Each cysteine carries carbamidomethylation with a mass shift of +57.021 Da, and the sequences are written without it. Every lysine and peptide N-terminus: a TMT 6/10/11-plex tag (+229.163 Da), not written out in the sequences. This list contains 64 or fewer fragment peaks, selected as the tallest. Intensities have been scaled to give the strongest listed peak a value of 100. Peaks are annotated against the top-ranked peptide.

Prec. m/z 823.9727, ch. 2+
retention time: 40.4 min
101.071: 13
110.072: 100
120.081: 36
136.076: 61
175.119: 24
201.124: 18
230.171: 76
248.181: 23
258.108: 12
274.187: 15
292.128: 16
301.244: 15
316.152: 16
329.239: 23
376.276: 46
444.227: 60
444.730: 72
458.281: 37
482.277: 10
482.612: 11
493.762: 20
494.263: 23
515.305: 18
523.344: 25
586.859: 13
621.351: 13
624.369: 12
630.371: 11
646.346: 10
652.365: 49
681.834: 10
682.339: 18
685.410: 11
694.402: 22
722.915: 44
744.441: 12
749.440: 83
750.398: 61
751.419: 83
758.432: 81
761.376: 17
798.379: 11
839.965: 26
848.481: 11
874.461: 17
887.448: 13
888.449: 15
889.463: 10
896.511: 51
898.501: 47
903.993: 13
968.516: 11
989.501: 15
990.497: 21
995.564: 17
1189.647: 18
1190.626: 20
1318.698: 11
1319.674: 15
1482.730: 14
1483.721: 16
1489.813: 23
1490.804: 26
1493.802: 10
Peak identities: 110.072 [imm. H] | 749.440 [y4] | 230.171 [cleaved tag] | 896.511 [y5] | 652.365 [b4] | 898.501 [b6] | 376.276 [y1] | 458.281 [b2] | 120.081 [imm. F] | 523.344 [y2] | 329.239 [b1] | 1189.647 [y8] | 515.305 [b3] | 995.564 [b7] | 301.244 [a1] | 624.369 [a4] | 1318.698 [y9]
Top hit: VEGHVFPEFK
Certainty: high
Modifications: only the fixed ones | Calculated mass: 1645.9234 Da | Error: +4.5 ppm | From protein: Hepatocyte growth factor-regulated tyrosine kinase substrate (Hgs, Q9JJ50) | Residues: 137-146 | Species: Rattus norvegicus | Residues whose order the peaks leave open: none

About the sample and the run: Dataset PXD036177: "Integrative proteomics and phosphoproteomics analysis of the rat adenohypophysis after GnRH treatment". Sample organism: Rattus norvegicus. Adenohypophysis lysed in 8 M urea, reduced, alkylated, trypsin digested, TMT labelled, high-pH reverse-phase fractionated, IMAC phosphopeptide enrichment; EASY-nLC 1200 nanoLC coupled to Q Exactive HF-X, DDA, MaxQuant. Sample conditions: material: adenohypophysis; multiplexed conditions: negative control and GnRH (gonadorelin) treated. Proteolysis was carried out with trypsin. Acquired with HCD fragmentation.